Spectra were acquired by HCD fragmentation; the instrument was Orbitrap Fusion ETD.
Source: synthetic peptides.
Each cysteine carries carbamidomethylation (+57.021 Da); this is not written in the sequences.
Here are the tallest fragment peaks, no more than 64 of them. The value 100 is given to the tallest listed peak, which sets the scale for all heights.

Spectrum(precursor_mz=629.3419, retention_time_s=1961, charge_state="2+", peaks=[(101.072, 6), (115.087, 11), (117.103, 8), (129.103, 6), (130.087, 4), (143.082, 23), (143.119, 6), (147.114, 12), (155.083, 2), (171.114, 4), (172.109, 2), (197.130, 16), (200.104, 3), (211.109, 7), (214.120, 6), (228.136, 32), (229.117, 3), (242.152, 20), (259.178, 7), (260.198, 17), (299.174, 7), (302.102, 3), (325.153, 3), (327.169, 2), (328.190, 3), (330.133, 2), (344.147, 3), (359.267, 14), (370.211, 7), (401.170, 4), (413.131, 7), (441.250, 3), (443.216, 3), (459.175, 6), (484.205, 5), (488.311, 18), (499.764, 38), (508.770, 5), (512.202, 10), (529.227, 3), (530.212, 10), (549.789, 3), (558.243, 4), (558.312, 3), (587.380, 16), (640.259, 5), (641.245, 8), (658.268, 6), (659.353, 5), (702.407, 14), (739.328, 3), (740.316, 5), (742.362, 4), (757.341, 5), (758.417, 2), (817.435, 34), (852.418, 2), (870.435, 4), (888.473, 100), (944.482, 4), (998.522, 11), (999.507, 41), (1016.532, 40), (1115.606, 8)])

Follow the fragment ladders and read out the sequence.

For precursor m/z 629.3419 and charge 2+: neutral mass 1256.669 Da.

y series, C-terminal residue first, counted from water plus a proton (19.018):
y1 147.114: +128.096 = K
y2 260.198: +113.084 = L/I
y3 359.267: +99.069 = V
y4 488.311: +129.044 = E
y5 587.380: +99.069 = V
y6 702.407: +115.027 = D
y7 817.435: +115.028 = D
y8 888.473: +71.038 = A
y9 1016.532: +128.059 = Q
y10 1115.606: +99.074 = V
The gap from the last y ion to the whole peptide (MH+) is 142.07, which corresponds to maybe A + A

In the b series, reading runs from the N-terminus and begins at a proton (1.007):
b2 143.082: +142.075 = maybe A + A
b3 242.152: +99.070 = V
b4 370.211: +128.059 = Q
b5 441.250: +71.039 = A

Result: [142.075]VQADDVEVLK, incomplete where a mass is shown. I and L are not distinguished.

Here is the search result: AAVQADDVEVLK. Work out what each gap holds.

AA weighs 142.074, for the gap of 142.075.
Whole peptide: calculated 1256.661 Da, measured 1256.669.

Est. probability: 99%
Ion assignments: immonium Q (101.072); a2 (115.087); y1-18 (129.103); y1-17 (130.087); b2 (143.082); AV-28 internal (143.119); y1 (147.114); AV internal (171.114); QA-28 internal (172.109); QA internal (200.104); VE-18 internal (211.109); VQ internal (228.136); VE internal (229.117); b3 (242.152); y2 (260.198); AVQ internal (299.174); ADD internal (302.102); VEV internal (328.190); DDV internal (330.133); DVE internal (344.147); y3 (359.267); b4 (370.211); ADDV internal (401.170); b5 (441.250); DVEV internal (443.216); DDVE internal (459.175); y4 (488.311); y9-18^2 (499.764); y9^2 (508.770); y10-17^2 (549.789); y5 (587.380); y6 (702.407); y7 (817.435); y8 (888.473); y9-18 (998.522); y9-17 (999.507); y9 (1016.532); y10 (1115.606)